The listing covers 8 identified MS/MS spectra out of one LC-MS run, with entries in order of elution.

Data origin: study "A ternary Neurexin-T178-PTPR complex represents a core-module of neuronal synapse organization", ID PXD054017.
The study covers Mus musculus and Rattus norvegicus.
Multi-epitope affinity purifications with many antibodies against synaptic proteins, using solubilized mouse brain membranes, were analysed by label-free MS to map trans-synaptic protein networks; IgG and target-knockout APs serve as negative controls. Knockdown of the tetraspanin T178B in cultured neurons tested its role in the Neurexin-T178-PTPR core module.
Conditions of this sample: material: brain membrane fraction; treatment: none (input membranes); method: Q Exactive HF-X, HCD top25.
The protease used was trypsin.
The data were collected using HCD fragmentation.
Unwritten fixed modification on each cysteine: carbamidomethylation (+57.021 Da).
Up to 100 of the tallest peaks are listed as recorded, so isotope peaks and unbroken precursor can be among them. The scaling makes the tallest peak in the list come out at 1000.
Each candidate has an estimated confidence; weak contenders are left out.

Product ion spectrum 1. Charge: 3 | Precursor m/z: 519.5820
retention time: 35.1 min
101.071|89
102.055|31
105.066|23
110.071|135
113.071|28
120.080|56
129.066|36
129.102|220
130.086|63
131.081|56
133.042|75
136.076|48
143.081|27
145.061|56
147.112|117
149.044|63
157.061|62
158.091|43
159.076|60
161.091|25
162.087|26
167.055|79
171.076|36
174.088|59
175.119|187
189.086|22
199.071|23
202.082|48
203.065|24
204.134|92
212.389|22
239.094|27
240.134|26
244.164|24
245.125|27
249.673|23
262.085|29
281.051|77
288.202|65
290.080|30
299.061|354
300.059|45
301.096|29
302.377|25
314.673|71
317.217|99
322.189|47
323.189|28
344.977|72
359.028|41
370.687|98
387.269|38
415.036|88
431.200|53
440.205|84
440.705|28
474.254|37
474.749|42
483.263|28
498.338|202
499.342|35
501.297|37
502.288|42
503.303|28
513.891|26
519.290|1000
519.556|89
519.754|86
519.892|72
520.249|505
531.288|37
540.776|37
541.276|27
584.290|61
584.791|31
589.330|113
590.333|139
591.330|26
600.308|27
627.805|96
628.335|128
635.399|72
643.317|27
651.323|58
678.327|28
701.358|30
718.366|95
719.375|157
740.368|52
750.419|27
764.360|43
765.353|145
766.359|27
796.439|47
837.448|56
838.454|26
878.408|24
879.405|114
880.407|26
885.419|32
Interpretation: NSTSSDQSDHPLLR
Confidence: firm, 99%
PTMs: none
Theoretical neutral mass: 1555.7227 Da
Error: +1.0 ppm
Explained intensity: 19%
Labelled peaks: 498.338 [y4] | 175.119 [y1] | 110.071 [imm(H)] | 627.805 [y11(2+)] | 101.071 [imm(Q)] | 635.399 [y5] | 288.202 [y2] | 584.290 [y10(2+)] | 174.088 [a2] | 837.448 [y7] | 202.082 [b2] | 158.091 [y1-17] | 474.749 [y8-17(2+)] | 474.254 [y8-18(2+)] | 540.776 [y9(2+)] | 499.342 [y4 isotope] | 584.791 [y10(2+) isotope] | 483.263 [y8(2+)] | 678.327 [y12(2+)] | 541.276 [y9(2+) isotope] | 750.419 [y6] | 838.454 [y7 isotope] | 249.673 [y4(2+)]

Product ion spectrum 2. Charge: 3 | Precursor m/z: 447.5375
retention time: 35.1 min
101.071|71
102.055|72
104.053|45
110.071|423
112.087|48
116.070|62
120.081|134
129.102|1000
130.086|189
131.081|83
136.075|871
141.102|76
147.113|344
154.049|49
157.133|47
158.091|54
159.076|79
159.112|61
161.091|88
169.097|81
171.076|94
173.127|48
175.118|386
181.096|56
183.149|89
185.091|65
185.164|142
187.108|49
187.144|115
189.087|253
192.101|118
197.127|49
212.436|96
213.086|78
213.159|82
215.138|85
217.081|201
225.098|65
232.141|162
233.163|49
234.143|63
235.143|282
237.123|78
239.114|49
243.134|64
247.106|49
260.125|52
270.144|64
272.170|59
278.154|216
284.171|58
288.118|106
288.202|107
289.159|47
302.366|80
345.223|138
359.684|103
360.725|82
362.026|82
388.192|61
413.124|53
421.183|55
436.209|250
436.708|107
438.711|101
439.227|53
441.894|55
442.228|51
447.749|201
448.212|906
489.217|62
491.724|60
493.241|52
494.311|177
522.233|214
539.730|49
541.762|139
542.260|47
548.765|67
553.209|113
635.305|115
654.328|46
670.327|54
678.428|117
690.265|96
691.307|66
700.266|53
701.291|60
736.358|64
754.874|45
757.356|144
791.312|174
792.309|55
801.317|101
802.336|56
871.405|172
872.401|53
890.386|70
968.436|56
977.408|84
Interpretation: VYTSVTHCDMK
Confidence: firm, 99%
PTMs: only the fixed ones
Theoretical neutral mass: 1339.5901 Da
Error: +0.5 ppm
Explained intensity: 33%
Labelled peaks: 129.102 [y1-18] | 136.075 [imm(Y)] | 110.071 [imm(H)] | 147.113 [y1] | 235.143 [a2] | 278.154 [y2] | 130.086 [y1-17] | 791.312 [y6] | 553.209 [y4] | 690.265 [y5] | 977.408 [y8] | 890.386 [y7] | 489.217 [y8(2+)] | 792.309 [y6 isotope] | 413.124 [int HCD] | 539.730 [y9(2+)] | 104.053 [imm(M)]

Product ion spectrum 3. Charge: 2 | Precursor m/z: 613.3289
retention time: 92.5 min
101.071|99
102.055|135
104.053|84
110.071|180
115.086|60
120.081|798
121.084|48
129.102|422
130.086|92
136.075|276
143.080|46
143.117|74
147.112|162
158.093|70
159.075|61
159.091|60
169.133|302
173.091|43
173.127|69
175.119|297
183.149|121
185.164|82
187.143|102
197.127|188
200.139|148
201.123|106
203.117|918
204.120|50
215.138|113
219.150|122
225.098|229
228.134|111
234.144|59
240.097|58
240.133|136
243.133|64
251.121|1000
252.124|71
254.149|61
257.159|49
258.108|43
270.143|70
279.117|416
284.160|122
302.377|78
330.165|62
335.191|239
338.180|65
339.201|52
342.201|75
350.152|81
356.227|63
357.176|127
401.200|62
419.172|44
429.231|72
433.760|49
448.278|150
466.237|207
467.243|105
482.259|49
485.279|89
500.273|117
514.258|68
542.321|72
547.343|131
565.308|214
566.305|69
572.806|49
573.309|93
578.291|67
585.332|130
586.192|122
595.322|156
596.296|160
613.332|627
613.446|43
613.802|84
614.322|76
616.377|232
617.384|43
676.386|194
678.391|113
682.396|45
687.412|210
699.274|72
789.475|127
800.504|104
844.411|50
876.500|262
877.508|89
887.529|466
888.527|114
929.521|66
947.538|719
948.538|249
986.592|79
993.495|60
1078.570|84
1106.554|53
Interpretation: FMASIEVITSK
Confidence: firm, 99%
PTMs: none
Theoretical neutral mass: 1224.6424 Da
Error: +0.7 ppm
Explained intensity: 44%
Labelled peaks: 251.121 [a2] | 120.081 [imm(F)] | 947.538 [y9] | 613.332 [parent(2+)] | 129.102 [y1-18] | 279.117 [b2] | 876.500 [y8] | 948.538 [y9 isotope] | 335.191 [y3] | 676.386 [y6] | 147.112 [y1] | 448.278 [y4] | 102.055 [imm(E)] | 547.343 [y5] | 789.475 [y7] | 130.086 [y1-17] | 877.508 [y8 isotope] | 1078.570 [y10] | 104.053 [imm(M)] | 350.152 [b3] | 342.201 [int IEV] | 429.231 [int SIEV] | 252.124 [a2 isotope] | 929.521 [y9-18] | 401.200 [int ASIE] | 330.165 [int SIE] | 234.144 [y2] | 121.084 [imm(F) isotope] | 419.172 [b4-18]
Probable co-eluting peptide: AAPVSLAGLATVR (2+), giving 143.080 [b2] | 175.119 [y1] | 240.133 [b3] | 339.201 [b4] | 616.377 [y6] | 687.412 [y7] | 800.504 [y8] | 887.529 [y9] | 986.592 [y10]

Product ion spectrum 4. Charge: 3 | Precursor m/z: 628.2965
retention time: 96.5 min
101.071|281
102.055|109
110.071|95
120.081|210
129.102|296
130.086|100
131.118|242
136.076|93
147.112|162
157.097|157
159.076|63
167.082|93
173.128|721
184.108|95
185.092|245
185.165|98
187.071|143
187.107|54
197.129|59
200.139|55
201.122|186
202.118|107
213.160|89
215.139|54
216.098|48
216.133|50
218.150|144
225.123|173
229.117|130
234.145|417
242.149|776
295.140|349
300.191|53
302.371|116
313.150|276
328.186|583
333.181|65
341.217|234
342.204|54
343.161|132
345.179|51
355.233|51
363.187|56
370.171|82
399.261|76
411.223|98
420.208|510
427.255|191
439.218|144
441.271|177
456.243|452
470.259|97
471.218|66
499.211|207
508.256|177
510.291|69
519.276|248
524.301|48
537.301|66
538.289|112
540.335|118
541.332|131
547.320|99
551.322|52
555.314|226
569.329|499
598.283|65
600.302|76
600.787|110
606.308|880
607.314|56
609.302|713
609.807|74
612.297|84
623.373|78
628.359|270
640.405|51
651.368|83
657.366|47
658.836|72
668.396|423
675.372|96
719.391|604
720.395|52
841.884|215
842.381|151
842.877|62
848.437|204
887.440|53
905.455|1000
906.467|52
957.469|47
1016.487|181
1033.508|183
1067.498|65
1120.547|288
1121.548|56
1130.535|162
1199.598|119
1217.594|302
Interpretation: SLGEESWHFKWYDAK
Confidence: good, 90%
PTMs: none
Theoretical neutral mass: 1881.8686 Da
Error: -0.5 ppm
Explained intensity: 15%
Labelled peaks: 173.128 [a2] | 129.102 [y1-18] | 841.884 [y13(2+)] | 120.081 [imm(F)] | 201.122 [b2] | 147.112 [y1] | 842.381 [y13(2+) isotope] | 218.150 [y2] | 102.055 [imm(E)] | 130.086 [y1-17] | 110.071 [imm(H)] | 136.076 [imm(Y)] | 333.181 [y3] | 842.877 [y13(2+) 2nd isotope] | 200.139 [y2-18] | 957.469 [y7]

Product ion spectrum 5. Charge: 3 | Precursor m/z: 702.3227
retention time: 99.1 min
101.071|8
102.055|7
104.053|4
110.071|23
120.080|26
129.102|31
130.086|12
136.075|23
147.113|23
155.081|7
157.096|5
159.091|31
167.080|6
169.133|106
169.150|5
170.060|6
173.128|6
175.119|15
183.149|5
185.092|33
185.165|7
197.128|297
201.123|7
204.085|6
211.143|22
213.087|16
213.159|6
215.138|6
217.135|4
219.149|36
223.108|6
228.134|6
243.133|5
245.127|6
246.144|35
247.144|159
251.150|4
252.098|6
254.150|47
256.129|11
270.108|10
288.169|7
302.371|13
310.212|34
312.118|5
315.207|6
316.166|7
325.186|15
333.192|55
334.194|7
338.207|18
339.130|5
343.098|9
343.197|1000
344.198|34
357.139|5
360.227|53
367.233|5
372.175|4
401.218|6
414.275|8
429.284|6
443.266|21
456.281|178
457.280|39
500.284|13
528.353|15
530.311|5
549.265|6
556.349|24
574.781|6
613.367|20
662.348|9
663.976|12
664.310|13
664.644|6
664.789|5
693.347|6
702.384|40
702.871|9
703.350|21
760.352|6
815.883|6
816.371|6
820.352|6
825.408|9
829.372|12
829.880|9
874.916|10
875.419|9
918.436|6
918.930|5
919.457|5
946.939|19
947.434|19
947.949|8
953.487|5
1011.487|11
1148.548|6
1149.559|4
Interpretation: DPGSTQFSHHWYLTDWK
Confidence: good, 90%
PTMs: none
Theoretical neutral mass: 2103.9439 Da
Error: +1.1 ppm
Explained intensity: 17%
Labelled peaks: 333.192 [y2] | 185.092 [a2] | 129.102 [y1-18] | 159.091 [imm(W)] | 120.080 [imm(F)] | 110.071 [imm(H)] | 147.113 [y1] | 136.075 [imm(Y)] | 947.434 [y15(2+) isotope] | 946.939 [y15(2+)] | 213.087 [b2] | 664.310 [y16(3+) isotope] | 829.372 [b14(2+)] | 663.976 [y16(3+)] | 130.086 [y1-17] | 1011.487 [y7] | 874.916 [y13(2+)] | 270.108 [b3] | 829.880 [b14(2+) isotope] | 662.348 [y5] | 825.408 [y6] | 875.419 [y13(2+) isotope] | 947.949 [y15(2+) 2nd isotope] | 101.071 [imm(Q)] | 334.194 [y2 isotope] | 316.166 [y2-17] | 252.098 [b3-18] | 1148.548 [y8] | 760.352 [y11(2+)] | 574.781 [y8(2+)] | 820.352 [b8] | 549.265 [y4] | 664.644 [y16(3+) 2nd isotope] | 339.130 [b4-18] | 357.139 [b4] | 1149.559 [y8 isotope]

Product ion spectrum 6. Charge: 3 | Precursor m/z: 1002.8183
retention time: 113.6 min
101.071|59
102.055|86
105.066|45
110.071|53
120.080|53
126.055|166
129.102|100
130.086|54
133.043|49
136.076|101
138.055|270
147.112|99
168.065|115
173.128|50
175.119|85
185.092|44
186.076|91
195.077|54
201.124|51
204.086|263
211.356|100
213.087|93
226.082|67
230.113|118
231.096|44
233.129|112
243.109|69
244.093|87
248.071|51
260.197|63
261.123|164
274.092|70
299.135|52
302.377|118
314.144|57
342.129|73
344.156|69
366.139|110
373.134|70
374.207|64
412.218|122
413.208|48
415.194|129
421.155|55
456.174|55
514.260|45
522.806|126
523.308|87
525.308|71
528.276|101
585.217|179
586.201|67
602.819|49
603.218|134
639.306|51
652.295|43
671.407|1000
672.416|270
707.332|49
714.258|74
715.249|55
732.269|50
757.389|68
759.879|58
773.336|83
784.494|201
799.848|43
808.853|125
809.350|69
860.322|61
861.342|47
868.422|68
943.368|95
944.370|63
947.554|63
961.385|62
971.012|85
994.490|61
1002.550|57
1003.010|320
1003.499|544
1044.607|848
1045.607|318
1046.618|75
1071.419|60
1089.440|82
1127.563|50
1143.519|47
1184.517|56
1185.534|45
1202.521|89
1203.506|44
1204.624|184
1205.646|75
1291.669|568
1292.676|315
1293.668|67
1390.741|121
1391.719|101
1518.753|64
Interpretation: ETENEEQTQLTQNAVSCPYLPSNLLK
Confidence: firm, 99%
PTMs: only the fixed ones
Theoretical neutral mass: 3005.4288 Da
Error: +1.4 ppm
Explained intensity: 67%
Labelled peaks: 671.407 [y6] | 1044.607 [y9] | 1291.669 [y11] | 1045.607 [y9 isotope] | 1292.676 [y11 isotope] | 672.416 [y6 isotope] | 784.494 [y7] | 1204.624 [y10] | 585.217 [b5-18] | 261.123 [int PY] | 603.218 [b5] | 415.194 [int TQNA] | 522.806 [y9(2+)] | 412.218 [int LPSN] | 1390.741 [y12] | 230.113 [int QT] | 233.129 [int PY-28] | 136.076 [imm(Y)] | 129.102 [y1-18] | 147.112 [y1] | 943.368 [b8-18] | 213.087 [b2-18] | 1202.521 [b10] | 244.093 [int EN] | 523.308 [y9(2+) isotope] | 102.055 [a1] | 1089.440 [b9] | 1205.646 [y10 isotope] | 1046.618 [y9 2nd isotope] | 714.258 [b6-18] | 342.129 [b3-18] | 525.308 [int PSNLL] | 373.134 [int ENE] | 243.109 [int QN] | 344.156 [int TQN] | 226.082 [int EN-18] | 586.201 [b5-17] | 1293.668 [y11 2nd isotope] | 374.207 [int PYL] | 947.554 [y8] | 260.197 [y2] | 944.370 [b8-18 isotope] | 961.385 [b8] | 860.322 [b7] | 1071.419 [b9-18] | 101.071 [imm(Q)] | 314.144 [int QNA] | 1184.517 [b10-18] | 715.249 [b6-17] | 421.155 [int CPY] | 456.174 [b4-18] | 130.086 [y1-17] | 299.135 [int PSN] | 248.071 [int SC] | 732.269 [b6] | 133.043 [imm(C(cam))] | 602.819 [y10(2+)] | 413.208 [int QNAV] | 1185.534 [b10-18 isotope] | 1203.506 [b10 isotope] | 231.096 [b2] | 185.092 [int PS]

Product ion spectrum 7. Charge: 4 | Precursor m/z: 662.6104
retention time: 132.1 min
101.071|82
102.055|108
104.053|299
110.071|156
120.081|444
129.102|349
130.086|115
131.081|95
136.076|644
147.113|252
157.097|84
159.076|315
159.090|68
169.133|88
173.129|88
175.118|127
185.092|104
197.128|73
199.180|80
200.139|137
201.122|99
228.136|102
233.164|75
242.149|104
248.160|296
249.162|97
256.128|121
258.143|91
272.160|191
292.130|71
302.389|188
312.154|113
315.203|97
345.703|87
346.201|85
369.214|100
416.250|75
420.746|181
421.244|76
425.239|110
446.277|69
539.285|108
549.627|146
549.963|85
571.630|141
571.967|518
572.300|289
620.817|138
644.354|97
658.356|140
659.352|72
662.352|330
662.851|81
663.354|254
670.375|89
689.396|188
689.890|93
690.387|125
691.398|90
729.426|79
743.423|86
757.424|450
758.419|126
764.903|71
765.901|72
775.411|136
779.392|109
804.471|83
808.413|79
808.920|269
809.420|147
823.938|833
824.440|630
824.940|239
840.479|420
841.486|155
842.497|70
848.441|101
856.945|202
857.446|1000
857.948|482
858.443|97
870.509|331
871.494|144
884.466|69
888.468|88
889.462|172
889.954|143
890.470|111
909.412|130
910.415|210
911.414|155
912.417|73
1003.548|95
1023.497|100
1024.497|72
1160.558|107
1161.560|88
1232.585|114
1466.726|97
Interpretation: KLGFPDVIMPGDIRNDLYLTLEK
Confidence: firm, 99%
PTMs: none
Theoretical neutral mass: 2646.4091 Da
Error: +1.3 ppm
Explained intensity: 39%
Labelled peaks: 823.938 [y14(2+)] | 136.076 [imm(Y)] | 824.440 [y14(2+) isotope] | 757.424 [b7] | 120.081 [imm(F)] | 129.102 [y1-18] | 870.509 [b8] | 104.053 [imm(M)] | 147.113 [y1] | 824.940 [y14(2+) 2nd isotope] | 689.396 [y11(2+)] | 889.462 [y15(2+)] | 549.627 [y14(3+)] | 889.954 [y15(2+) isotope] | 658.356 [b6] | 775.411 [y13(2+)] | 758.419 [b7 isotope] | 690.387 [y11(2+) 2nd isotope] | 130.086 [y1-17] | 312.154 [int PDV] | 890.470 [y15(2+) 2nd isotope] | 425.239 [int PDVI] | 539.285 [int PGDIR] | 102.055 [imm(E)] | 689.890 [y11(2+) isotope] | 258.143 [y2-18] | 549.963 [y14(3+) isotope] | 729.426 [a7] | 659.352 [b6 isotope] | 446.277 [b4]

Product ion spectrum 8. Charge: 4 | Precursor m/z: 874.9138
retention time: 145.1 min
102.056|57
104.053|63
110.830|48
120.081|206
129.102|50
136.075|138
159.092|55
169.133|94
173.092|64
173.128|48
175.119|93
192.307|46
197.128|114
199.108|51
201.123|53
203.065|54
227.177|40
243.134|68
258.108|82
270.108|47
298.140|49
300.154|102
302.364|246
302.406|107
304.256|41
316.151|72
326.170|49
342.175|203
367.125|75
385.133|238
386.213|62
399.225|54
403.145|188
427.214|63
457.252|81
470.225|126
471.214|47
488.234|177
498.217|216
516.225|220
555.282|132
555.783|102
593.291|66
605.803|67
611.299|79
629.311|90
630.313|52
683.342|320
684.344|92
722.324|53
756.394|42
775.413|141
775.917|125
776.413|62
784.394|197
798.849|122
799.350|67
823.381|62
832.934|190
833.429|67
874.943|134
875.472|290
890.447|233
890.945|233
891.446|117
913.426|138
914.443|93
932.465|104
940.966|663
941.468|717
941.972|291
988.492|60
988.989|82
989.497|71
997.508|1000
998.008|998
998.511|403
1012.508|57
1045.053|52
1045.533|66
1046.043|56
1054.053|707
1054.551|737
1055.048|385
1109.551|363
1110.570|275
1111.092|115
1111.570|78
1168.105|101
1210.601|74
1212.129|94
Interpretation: LTYSQETCENLQEMLGELFTPVETPEAPNR
Confidence: good, 90%
PTMs: only the fixed ones
Theoretical neutral mass: 3495.6174 Da
Error: +2.5 ppm
Explained intensity: 23%
Labelled peaks: 1109.551 [y10] | 683.342 [y6] | 1110.570 [y10 isotope] | 120.081 [imm(F)] | 342.175 [y6(2+)] | 784.394 [y7] | 136.075 [imm(Y)] | 913.426 [y8] | 555.282 [y10(2+)] | 197.128 [b2-18] | 300.154 [int LGE] | 555.783 [y10(2+) isotope] | 175.119 [y1] | 914.443 [y8 isotope] | 684.344 [y6 isotope] | 457.252 [y4] | 1111.570 [y10 2nd isotope] | 1210.601 [y11] | 605.803 [y11(2+)] | 593.291 [b5] | 104.053 [imm(M)] | 427.214 [int TPVE] | 823.381 [b7] | 386.213 [y3] | 1012.508 [y9] | 102.056 [imm(E)] | 722.324 [b6] | 326.170 [int PVE] | 298.140 [int PEA]